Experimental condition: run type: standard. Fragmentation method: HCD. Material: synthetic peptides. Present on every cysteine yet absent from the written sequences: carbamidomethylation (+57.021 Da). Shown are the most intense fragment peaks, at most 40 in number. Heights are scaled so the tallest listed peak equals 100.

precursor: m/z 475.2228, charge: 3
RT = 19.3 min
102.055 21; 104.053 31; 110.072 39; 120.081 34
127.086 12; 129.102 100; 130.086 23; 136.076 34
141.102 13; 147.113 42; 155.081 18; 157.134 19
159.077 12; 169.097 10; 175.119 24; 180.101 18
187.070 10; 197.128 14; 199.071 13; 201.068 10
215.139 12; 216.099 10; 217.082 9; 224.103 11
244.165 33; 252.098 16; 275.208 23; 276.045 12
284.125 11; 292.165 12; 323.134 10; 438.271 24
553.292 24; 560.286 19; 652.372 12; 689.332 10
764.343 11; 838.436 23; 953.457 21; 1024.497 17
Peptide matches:
1. MNGPADGEVDYKK [99%]
Molecular formula: C60H94N16O22S
Calculated mass: 1422.6449 Da
Matched intensity: 50%
Cleavages seen: 8 of 12
Neutral mass: 1422.647 Da
Order not fixed by the main ion series: M1-P4, G7-E8
What each peak is: 147.113 is y1 +K | 275.208 is y2 +K | 438.271 is y3 +Y | 553.292 is y4 +D | 652.372 is y5 +V | 838.436 is y7 +GE | 953.457 is y8 +D | 1024.497 is y9 +A | 129.102 is y1-H2O | 130.086 is y1-NH3 | 284.125 is internal-PAD | 102.055 is immonium E | 104.053 is immonium M | 136.076 is immonium Y